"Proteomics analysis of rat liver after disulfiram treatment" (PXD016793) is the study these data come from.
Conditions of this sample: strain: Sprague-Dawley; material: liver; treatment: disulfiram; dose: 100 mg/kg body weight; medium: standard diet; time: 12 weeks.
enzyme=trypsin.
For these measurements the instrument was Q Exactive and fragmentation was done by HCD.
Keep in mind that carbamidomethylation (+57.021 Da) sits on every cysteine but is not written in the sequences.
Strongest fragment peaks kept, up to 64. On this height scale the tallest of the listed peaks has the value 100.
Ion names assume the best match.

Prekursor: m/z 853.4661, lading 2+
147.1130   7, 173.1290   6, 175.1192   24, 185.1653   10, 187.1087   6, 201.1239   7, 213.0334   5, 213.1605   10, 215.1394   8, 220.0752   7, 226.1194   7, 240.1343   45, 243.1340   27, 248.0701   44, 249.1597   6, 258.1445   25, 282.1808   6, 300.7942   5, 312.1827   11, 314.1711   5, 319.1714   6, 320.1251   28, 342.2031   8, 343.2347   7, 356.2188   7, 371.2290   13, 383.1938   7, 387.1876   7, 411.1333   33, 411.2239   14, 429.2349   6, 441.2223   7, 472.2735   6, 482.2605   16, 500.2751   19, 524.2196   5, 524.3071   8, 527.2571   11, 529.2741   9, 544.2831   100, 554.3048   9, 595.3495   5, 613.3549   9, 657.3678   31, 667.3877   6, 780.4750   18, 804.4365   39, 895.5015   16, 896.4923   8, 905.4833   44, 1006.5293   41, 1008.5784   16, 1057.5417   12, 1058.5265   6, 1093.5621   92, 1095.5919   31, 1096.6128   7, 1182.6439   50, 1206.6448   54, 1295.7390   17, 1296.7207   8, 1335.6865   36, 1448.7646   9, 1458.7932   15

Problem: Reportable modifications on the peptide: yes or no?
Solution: None to report.

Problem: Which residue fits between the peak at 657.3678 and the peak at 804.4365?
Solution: The step is 147.0687; phenylalanine (F) has residue mass 147.0684 and matches it.

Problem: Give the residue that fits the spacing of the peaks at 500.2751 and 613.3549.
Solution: Between the peaks lies a gap of 113.0798, matching leucine or isoleucine (L/I), for which the residue mass is 113.0841.

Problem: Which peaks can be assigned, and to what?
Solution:
m/z 175.12: y1 +R
m/z 319.17: y3 +GS
m/z 544.28: y5 +PQ
m/z 657.37: y6 +L
m/z 804.44: y7 +F
m/z 905.48: y8 +T
m/z 1006.53: y9 +T
m/z 1093.56: y10 +S
m/z 1206.64: y11 +L
m/z 1335.69: y12 +E
m/z 1448.76: y13 +L
m/z 258.14: b3 +ASV
m/z 371.23: b4 +L
m/z 500.28: b5 +E
m/z 613.35: b6 +L
m/z 527.26: y5-NH3
m/z 240.13: b3-H2O
m/z 482.26: b5-H2O
m/z 595.35: b6-H2O
m/z 343.23: a4
m/z 472.27: a5
m/z 173.13: int. LS-CO
m/z 185.17: int. VL-CO
m/z 187.11: int. SV
m/z 201.12: int. LS
m/z 213.16: int. VL
m/z 215.14: int. LE-CO
m/z 226.12: int. PQ
m/z 243.13: int. LE
m/z 342.20: int. VLE
m/z 356.22: int. LEL
m/z 429.23: int. SVLE

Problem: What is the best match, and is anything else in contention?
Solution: ASVLELSTTFLPQGSR (0.90)
Further peaks fit a co-eluting peptide: SCYLSSLDLLLEHR (2+, m/z 853.43): b2 248.07, b3 411.13, y3 441.22, b4 524.22, y4 554.30, y5 667.39, y6 780.48, y7 895.50, y8 1008.58, y10 1182.64, y12 1458.79